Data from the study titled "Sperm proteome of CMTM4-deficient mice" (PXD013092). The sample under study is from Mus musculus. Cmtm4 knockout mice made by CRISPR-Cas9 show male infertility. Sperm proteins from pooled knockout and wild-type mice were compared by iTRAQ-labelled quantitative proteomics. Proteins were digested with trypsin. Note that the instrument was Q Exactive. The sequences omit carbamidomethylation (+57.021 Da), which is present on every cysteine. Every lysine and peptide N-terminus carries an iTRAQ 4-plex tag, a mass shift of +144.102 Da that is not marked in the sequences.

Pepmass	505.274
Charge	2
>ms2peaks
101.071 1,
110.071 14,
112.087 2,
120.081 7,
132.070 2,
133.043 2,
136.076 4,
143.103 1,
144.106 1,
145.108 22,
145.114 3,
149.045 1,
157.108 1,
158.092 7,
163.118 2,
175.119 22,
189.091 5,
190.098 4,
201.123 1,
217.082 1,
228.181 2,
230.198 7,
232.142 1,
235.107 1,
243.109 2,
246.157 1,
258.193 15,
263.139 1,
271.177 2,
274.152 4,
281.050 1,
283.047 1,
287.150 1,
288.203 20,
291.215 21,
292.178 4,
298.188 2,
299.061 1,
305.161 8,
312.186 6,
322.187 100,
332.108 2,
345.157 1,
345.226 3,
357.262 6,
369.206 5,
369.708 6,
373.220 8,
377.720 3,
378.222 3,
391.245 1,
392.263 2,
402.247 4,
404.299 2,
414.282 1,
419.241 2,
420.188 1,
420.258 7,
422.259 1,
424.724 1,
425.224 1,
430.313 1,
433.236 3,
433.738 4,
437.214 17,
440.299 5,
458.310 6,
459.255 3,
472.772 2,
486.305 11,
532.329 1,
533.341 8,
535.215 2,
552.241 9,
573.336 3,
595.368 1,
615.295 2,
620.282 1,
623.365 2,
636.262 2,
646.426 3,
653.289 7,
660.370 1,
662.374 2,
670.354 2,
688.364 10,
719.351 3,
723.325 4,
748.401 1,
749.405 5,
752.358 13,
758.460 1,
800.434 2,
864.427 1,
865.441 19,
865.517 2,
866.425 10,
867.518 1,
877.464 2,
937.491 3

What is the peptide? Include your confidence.
LLDSDFR 0.85

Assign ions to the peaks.
175.12 is y1, 322.19 is y2, 437.21 is y3, 752.36 is y6, 258.19 is b1, 486.31 is b3, 573.34 is b4, 688.36 is b5, 157.11 is y1-H2O, 158.09 is y1-NH3, 305.16 is y2-NH3, 420.19 is y3-NH3, 670.35 is b5-H2O, 230.20 is a1, 458.31 is a3, 660.37 is a5, 112.09 is R-NH3 immonium, 120.08 is F immonium, 145.11 is intact tag